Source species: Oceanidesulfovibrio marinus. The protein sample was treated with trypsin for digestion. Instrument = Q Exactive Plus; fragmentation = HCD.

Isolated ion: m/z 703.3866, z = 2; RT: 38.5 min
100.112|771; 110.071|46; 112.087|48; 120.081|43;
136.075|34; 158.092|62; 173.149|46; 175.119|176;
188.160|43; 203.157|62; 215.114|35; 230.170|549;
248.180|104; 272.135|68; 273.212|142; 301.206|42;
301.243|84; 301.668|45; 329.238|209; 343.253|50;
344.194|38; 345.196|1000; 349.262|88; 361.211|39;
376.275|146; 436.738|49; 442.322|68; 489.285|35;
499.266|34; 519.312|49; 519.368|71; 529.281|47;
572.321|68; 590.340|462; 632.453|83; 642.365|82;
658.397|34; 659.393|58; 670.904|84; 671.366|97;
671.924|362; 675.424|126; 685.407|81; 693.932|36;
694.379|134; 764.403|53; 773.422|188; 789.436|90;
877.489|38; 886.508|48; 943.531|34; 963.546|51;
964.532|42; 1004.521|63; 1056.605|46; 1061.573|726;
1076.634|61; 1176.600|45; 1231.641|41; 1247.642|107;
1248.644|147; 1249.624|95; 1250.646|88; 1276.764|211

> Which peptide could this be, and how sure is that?
  [TMT6plex]-DPSIFTNLGGR [99%]

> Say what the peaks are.
immonium R-NH3 (112.087); immonium F (120.081); y1-NH3 (158.092); y1 (175.119); y2-NH3 (215.114); intact tag (230.170); y3-NH3 (272.135); b1 (345.196); y5-NH3 (499.266); b3 (529.281); b4 (642.365); precursor-H2O 2+ (694.379); y7 (764.403); b5 (789.436); y8 (877.489); b7 (1004.521); y10 (1061.573); b10 (1231.641)

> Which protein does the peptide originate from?
ATP-dependent zinc metalloprotease FtsH (ftsH, A0A6P1ZDY7), residues 196 to 206.

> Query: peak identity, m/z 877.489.
What appears at m/z 877.489 is y8, namely the last 8 residues (IFTNLGGR), charge 1+.